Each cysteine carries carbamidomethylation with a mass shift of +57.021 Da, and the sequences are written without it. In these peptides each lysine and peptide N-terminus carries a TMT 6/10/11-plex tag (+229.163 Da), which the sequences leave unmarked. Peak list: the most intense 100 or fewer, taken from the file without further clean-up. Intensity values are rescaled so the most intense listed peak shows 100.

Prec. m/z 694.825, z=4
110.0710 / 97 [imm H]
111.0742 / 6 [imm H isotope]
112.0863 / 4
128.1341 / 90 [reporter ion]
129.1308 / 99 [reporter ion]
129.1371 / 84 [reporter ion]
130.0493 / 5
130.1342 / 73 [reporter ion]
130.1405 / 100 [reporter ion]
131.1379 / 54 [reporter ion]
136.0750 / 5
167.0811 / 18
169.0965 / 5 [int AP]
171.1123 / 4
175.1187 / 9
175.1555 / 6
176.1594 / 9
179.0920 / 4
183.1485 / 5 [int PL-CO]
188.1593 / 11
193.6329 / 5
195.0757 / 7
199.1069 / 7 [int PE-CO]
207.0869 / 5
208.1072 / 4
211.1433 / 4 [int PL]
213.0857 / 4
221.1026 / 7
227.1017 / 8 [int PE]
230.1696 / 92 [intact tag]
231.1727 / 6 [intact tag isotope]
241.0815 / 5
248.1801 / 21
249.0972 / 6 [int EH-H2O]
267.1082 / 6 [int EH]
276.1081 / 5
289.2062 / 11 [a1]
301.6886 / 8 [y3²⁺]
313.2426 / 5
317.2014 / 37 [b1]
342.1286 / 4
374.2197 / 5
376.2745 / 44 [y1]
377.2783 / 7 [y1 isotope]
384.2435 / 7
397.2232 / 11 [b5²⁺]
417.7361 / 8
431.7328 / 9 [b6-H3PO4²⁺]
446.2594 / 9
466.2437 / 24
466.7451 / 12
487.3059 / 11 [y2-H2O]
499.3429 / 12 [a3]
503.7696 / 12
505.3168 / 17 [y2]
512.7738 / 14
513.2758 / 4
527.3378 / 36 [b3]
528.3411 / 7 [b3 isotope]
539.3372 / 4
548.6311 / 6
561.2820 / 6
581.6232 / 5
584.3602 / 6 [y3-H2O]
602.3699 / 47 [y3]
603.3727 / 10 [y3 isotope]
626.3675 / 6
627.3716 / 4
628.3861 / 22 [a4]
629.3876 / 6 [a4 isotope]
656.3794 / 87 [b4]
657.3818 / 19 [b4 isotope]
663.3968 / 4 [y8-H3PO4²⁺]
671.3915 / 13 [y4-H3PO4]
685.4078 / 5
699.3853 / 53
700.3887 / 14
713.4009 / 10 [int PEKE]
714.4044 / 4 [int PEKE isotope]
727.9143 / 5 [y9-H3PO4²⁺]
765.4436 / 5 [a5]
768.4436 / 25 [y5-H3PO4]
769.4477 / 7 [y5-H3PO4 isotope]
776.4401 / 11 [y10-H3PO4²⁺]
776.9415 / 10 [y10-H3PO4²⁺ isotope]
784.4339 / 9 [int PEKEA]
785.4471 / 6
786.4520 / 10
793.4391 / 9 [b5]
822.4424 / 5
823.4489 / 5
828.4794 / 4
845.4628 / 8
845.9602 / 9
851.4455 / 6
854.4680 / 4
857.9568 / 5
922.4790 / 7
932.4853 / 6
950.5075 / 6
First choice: SPLEHS[+79.9663]S[+79.9663]PEKEAPS[+79.9663]PEK
Certainty: almost certain, 99%
PTMs: phosphorylation on S6, phosphorylation on S7 and phosphorylation on S14 | Formula: C103[13C]12H188N24[15N]3O45P3 | Calculated mass: 2775.2779 Da | Share of listed intensity explained: 75% | Cleavages seen: 7 of 16 | From protein: Unconventional myosin-IXb (MYO9B, Q13459) | Location: 1109-1125 | Species: Homo sapiens | Observed mass: 2775.271 Da

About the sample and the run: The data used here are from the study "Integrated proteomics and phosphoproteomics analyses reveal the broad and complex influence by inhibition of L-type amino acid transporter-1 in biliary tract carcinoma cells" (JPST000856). Species: Homo sapiens. The sample: strain: KKU-100; material: biliary tract cancer cells; extract: IMAC phosphopeptide enrichment. The sample was digested using trypsin. The peptides were measured on Q Exactive.